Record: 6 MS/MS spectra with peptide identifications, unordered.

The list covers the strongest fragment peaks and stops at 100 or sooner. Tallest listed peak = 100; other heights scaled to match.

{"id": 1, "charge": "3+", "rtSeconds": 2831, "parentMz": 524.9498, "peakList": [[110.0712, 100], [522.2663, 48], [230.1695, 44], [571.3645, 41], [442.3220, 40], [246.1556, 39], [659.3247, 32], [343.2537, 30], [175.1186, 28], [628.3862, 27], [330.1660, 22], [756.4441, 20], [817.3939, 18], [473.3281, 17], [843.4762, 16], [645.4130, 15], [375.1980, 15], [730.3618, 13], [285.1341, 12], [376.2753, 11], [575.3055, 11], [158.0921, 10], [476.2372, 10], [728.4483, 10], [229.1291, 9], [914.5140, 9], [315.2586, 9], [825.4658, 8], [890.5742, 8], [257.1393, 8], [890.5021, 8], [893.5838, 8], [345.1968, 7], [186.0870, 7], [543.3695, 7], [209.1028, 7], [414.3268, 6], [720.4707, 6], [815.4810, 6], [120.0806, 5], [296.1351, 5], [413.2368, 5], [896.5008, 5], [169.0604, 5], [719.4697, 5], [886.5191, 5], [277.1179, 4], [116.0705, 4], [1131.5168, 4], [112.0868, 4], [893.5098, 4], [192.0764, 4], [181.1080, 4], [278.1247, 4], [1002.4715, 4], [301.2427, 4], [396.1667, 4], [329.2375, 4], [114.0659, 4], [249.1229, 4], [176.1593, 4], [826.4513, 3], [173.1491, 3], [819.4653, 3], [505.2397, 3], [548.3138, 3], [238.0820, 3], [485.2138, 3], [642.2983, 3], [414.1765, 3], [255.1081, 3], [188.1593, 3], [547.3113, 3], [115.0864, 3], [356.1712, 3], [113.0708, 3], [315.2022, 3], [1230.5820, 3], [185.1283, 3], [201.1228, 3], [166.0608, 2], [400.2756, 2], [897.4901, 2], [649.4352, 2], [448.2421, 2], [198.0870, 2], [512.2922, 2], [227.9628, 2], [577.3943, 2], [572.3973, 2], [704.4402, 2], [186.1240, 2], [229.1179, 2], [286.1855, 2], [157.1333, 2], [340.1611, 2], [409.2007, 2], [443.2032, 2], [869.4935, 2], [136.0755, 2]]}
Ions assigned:
  110.0712 immonium H
  522.2663 y4
  230.1695 cleaved tag
  571.3645 b3
  442.3220 b2
  246.1556 y2
  659.3247 y5
  343.2537 b1
  175.1186 y1
  628.3862 b4
  330.1660 y5²⁺
  756.4441 b5
  817.3939 y7
  843.4762 b6
  375.1980 y3
  730.3618 y6
  285.1341 int HF
  158.0921 y1-NH3
  728.4483 a5
  229.1291 y2-NH3
  914.5140 b7
  315.2586 a1
  825.4658 b6-H2O
  257.1393 int HF-CO
  186.0870 int GQ
  543.3695 a3
  209.1028 int AH
  414.3268 a2
  815.4810 a6
  120.0806 immonium F
  296.1351 int SAH
  896.5008 b7-H2O
  886.5191 a7
  277.1179 int FE
  1131.5168 y10
  112.0868 immonium R-NH3
  181.1080 int AH-CO
  278.1247 int SAH-H2O
  1002.4715 y9
  396.1667 int HFE-H2O
  249.1229 int FE-CO
  826.4513 b6-NH3
  505.2397 y4-NH3
  485.2138 int AHFE
  642.2983 y5-NH3
  414.1765 int HFE
  356.1712 int AHF
  1230.5820 y11
  201.1228 int VE-CO
  897.4901 b7-NH3
  229.1179 int VE
  409.2007 y7²⁺
  443.2032 int SAHF
ID: [TMT6plex]-LVEGQSAHFEAR [firm]

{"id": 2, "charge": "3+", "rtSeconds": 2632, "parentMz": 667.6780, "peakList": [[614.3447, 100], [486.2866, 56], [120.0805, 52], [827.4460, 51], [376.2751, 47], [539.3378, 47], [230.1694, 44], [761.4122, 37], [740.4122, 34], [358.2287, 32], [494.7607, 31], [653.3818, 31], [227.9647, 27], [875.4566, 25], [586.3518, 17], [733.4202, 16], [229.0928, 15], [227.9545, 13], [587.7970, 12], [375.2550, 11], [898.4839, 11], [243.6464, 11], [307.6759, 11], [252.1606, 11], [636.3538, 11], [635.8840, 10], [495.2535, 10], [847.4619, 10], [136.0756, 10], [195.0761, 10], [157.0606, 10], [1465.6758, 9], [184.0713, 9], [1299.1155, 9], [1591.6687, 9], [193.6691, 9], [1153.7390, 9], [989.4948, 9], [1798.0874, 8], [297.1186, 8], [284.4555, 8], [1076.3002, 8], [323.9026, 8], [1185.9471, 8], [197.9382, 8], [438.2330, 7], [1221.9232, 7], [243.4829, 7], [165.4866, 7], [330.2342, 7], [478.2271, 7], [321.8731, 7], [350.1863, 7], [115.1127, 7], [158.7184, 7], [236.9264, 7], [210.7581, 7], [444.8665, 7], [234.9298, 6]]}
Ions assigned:
  614.3447 b3
  486.2866 b2
  120.0805 immonium F
  827.4460 y5
  376.2751 y1
  539.3378 y2
  230.1694 cleaved tag
  761.4122 b4
  740.4122 y4
  358.2287 b1
  653.3818 y3
  875.4566 b5
  586.3518 a3
  733.4202 a4
  229.0928 int NN
  898.4839 y6
  636.3538 y3-NH3
  847.4619 a5
  136.0756 immonium Y
  989.4948 b6
  330.2342 a1
ID: [TMT6plex]-QQQFNNNASSNYK[TMT6plex] [firm]

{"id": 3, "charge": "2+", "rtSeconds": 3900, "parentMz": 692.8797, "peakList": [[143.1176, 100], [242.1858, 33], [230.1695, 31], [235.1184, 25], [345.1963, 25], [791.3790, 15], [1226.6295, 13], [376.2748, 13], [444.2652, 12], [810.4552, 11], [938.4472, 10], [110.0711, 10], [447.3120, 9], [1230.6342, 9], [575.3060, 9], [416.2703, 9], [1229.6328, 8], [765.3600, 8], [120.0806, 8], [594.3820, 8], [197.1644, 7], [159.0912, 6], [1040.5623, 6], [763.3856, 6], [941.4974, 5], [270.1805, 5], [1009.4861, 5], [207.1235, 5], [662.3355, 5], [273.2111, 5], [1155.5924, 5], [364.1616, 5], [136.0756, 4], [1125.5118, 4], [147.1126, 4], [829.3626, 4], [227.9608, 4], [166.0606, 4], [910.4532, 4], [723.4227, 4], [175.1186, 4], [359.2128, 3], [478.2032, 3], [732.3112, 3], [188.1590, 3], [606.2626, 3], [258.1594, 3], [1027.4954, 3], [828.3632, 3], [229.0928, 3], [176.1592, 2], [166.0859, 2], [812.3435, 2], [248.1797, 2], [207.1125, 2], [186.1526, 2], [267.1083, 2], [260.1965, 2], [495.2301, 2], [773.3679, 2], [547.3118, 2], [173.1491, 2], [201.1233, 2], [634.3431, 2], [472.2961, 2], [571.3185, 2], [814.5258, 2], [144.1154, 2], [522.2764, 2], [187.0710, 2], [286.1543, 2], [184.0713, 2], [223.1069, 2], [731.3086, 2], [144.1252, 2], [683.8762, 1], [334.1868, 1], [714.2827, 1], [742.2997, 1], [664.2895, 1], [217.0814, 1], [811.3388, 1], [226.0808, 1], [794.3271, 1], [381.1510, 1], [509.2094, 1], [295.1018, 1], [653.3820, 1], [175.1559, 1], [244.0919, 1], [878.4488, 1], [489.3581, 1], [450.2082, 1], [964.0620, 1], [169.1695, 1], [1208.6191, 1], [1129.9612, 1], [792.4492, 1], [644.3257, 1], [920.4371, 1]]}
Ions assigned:
  230.1695 cleaved tag
  345.1963 b1
  791.3790 b5
  376.2748 y1
  444.2652 b2
  810.4552 y5
  938.4472 b6
  447.3120 y2
  575.3060 b3
  416.2703 a2
  120.0806 immonium F
  594.3820 y3
  1040.5623 y7
  763.3856 a5
  941.4974 y6
  1009.4861 b7
  662.3355 b4
  910.4532 a6
  723.4227 y4
  773.3679 b5-H2O
  547.3118 a3
  634.3431 a4
  683.8762 precursor-H2O²⁺
  792.4492 y5-H2O
  644.3257 b4-H2O
  920.4371 b6-H2O
ID: [TMT6plex]-DVMSEFAK[TMT6plex] [firm]

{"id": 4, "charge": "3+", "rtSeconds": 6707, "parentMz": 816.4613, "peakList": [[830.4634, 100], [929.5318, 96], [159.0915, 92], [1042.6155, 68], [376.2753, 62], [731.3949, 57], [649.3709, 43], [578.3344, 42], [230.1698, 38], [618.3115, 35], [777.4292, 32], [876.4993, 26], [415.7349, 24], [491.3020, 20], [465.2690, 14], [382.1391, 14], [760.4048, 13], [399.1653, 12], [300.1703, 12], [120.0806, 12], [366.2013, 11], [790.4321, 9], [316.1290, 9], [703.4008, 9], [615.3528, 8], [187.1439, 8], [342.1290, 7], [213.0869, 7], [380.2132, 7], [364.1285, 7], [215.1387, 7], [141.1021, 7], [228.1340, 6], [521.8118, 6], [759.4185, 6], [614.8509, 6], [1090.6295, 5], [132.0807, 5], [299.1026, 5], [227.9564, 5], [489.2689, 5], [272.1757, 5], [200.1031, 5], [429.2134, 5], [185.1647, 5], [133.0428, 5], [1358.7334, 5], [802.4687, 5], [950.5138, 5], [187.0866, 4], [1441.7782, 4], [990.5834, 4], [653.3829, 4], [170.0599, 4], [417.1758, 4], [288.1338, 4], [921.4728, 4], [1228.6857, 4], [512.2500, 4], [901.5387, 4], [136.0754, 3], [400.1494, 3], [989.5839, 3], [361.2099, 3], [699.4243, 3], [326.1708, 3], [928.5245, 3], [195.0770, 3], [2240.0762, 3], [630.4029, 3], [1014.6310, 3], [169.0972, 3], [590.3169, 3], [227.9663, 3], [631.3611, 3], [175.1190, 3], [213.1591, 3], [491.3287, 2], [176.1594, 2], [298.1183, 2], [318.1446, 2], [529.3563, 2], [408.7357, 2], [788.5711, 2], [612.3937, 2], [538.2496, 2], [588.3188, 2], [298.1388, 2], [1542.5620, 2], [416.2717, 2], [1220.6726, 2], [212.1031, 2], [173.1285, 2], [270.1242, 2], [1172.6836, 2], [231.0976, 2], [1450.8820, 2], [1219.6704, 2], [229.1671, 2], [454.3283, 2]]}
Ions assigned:
  830.4634 b5
  929.5318 b6
  159.0915 immonium W
  1042.6155 b7
  376.2753 y1
  731.3949 b4
  649.3709 y4
  578.3344 y3
  230.1698 cleaved tag
  618.3115 b3
  777.4292 y5
  876.4993 y6
  491.3020 y2
  760.4048 y5-NH3
  399.1653 int WET-H2O
  300.1703 int LW
  316.1290 int WE
  703.4008 a4
  187.1439 int TL-CO
  213.0869 int ET-H2O
  380.2132 y5-H2O²⁺
  215.1387 int TL
  228.1340 int VQ
  759.4185 y5-H2O
  1090.6295 y8
  489.2689 b2
  272.1757 int LW-CO
  200.1031 int QA
  429.2134 int LWE
  185.1647 int IV-CO
  802.4687 a5
  417.1758 int WET
  288.1338 int WE-CO
  1228.6857 b8
  901.5387 a6
  989.5839 y7
  361.2099 b1
  590.3169 a3
  631.3611 y4-H2O
  213.1591 int IV
  298.1183 int WE-H2O
  1220.6726 y9 M+1
  231.0976 int ET
  1219.6704 y9
ID: [TMT6plex]-MQEIVVLWETLVQASDK[TMT6plex] [firm]

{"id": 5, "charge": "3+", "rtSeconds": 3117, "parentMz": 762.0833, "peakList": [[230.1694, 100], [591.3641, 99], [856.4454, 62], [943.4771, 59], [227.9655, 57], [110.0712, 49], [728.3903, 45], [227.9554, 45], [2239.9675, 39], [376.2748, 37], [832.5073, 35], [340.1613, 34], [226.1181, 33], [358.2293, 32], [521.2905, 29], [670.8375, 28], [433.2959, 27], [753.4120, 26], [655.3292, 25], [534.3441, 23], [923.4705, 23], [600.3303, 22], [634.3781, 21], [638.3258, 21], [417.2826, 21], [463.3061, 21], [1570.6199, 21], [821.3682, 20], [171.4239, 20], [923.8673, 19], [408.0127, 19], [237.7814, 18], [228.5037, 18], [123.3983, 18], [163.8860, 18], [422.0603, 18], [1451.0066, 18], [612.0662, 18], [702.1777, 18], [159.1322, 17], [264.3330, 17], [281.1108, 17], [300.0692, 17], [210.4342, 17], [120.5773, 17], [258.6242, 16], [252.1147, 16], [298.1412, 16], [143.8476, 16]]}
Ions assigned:
  230.1694 cleaved tag
  591.3641 y4
  856.4454 b5
  943.4771 b6
  728.3903 b4
  376.2748 y1
  832.5073 y6
  340.1613 int PQN
  358.2293 b1
  433.2959 y2
  534.3441 y3
  600.3303 b3
  638.3258 int PQNGLQ
ID: [TMT6plex]-QQNQQSPQNGLQLGTGK[TMT6plex] [firm]

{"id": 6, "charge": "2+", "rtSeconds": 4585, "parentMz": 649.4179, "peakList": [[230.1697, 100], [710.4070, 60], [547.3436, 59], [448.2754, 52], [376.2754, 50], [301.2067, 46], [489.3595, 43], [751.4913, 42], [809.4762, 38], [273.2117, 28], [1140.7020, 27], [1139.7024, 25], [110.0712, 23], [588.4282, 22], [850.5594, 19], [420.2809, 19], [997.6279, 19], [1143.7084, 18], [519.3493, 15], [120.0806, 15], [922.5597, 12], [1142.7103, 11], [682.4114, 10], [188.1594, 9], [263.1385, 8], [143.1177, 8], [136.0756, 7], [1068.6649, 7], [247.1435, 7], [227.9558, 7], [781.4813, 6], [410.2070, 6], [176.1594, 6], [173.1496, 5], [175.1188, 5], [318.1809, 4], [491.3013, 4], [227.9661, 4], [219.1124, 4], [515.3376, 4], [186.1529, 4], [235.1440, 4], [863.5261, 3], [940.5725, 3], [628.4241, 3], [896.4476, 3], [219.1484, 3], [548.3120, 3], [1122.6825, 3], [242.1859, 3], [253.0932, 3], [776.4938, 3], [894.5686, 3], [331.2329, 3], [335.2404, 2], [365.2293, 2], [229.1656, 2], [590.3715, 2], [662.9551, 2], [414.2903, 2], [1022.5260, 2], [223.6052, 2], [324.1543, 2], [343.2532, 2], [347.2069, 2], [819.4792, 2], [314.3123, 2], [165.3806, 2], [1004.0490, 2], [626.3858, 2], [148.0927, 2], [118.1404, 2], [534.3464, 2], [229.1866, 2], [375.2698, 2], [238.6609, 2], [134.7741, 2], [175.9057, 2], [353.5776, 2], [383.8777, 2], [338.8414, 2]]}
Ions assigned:
  230.1697 cleaved tag
  710.4070 b4
  547.3436 b3
  448.2754 b2
  376.2754 y1
  301.2067 b1
  489.3595 y2
  751.4913 y4
  809.4762 b5
  273.2117 a1
  588.4282 y3
  850.5594 y5
  420.2809 a2
  997.6279 y6
  519.3493 a3
  120.0806 immonium F
  922.5597 b6
  682.4114 a4
  263.1385 int VY
  136.0756 immonium Y
  247.1435 int FV
  781.4813 a5
  410.2070 int FVY
  235.1440 int VY-CO
  219.1484 int FV-CO
  894.5686 a6
ID: [TMT6plex]-AFVYVLK[TMT6plex] [firm]

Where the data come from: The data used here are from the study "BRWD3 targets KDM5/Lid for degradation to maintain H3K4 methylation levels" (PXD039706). The sample derives from Drosophila melanogaster. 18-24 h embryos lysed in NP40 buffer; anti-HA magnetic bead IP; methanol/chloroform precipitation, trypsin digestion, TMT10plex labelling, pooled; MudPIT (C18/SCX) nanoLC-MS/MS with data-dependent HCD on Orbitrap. The sample: material: embryos; time: 18-24 h after egg laying; extract: anti-HA immunoprecipitation; mixed conditions: BRWD3-HA IP and Oregon-R control IP, 3 replicates each. Peptides were produced with trypsin as the protease. Instrument: Orbitrap Fusion, HCD.